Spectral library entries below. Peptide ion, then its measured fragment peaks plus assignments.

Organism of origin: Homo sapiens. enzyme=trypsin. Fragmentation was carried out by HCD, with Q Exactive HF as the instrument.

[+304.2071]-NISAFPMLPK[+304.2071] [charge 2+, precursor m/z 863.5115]
120.081/47 "imm(F)"
229.101/47 "internal PM"
230.170/220
233.180/169
303.672/47
305.214/199 "tag ion"
388.287/89
419.257/397 "b1"
451.320/465 "y1"
504.346/76 "a2"
506.290/202
532.342/159 "b2"
548.373/999 "y2"
564.404/177
591.378/106 "a3"
601.360/72 "b3-H2O"
619.374/457 "b3"
661.457/117 "y3"
662.413/81 "a4"
672.398/63 "b4-H2O"
690.411/387 "b4"
754.440/76
774.542/197
782.437/347
809.484/146 "a5"
831.563/349
837.479/478 "b5"
889.550/324 "y5"
895.521/266
934.533/46 "b6"
944.648/141
952.540/163
1065.573/162 "b7"
1107.701/56
1162.685/70
1178.661/88 "b8"
1275.756/52
1564.928/84
1565.936/166
1570.947/168
P(correct): 99%

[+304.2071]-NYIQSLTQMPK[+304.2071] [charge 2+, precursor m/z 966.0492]
230.170/102
233.180/130
305.214/111 "tag ion"
388.288/54
391.262/46 "a1"
419.257/401 "b1"
451.320/207 "y1"
547.368/56
548.373/999 "y2"
554.326/128 "a2"
564.406/56
582.321/320 "b2"
587.350/46
635.443/49
667.411/100 "a3"
674.379/84
679.413/175 "y3"
695.405/310 "b3"
769.454/55
787.464/91
790.445/49 "y4-NH3"
807.474/45 "y4"
823.464/245 "b4"
892.485/62 "b5-H2O"
908.521/127 "y5"
910.496/175 "b5"
1005.571/75 "b6-H2O"
1021.599/42 "y6"
1023.581/112 "b6"
1106.618/63 "b7-H2O"
1108.636/69 "y7"
1124.627/130 "b7"
1141.652/43
1145.723/111
1234.678/78 "b8-H2O"
1252.685/137 "b8"
1383.729/104 "b9"
1769.954/80
1775.989/43
1776.988/69
P(correct): 99%

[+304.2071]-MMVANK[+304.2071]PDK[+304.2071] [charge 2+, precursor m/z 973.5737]
108.172/65
179.170/65
230.171/362
233.181/274
305.215/416 "tag ion"
388.288/276
408.260/122 "a1"
436.255/537 "b1"
451.321/692 "y1"
539.301/65 "a2"
567.296/488 "b2"
638.371/94 "a3"
642.378/118 "b6++"
663.401/999 "y3"
666.365/431 "b3"
737.403/260 "b4"
748.418/195 "b8++"
851.445/215 "b5"
868.472/128
965.065/159 "parent-NH3++"
1095.707/191 "y4"
1122.613/83
1123.612/141
1128.632/164
1209.747/173 "y5"
1255.754/115 "a6"
1280.785/271 "y6"
1283.748/510 "b6"
1335.690/76
1341.711/101
1379.852/97 "y7"
1495.829/216 "b8"
1510.895/111 "y8"
1716.981/86
1768.986/73
1774.005/98
1785.006/333
1786.007/641
1791.026/560
1792.025/881
P(correct): 99%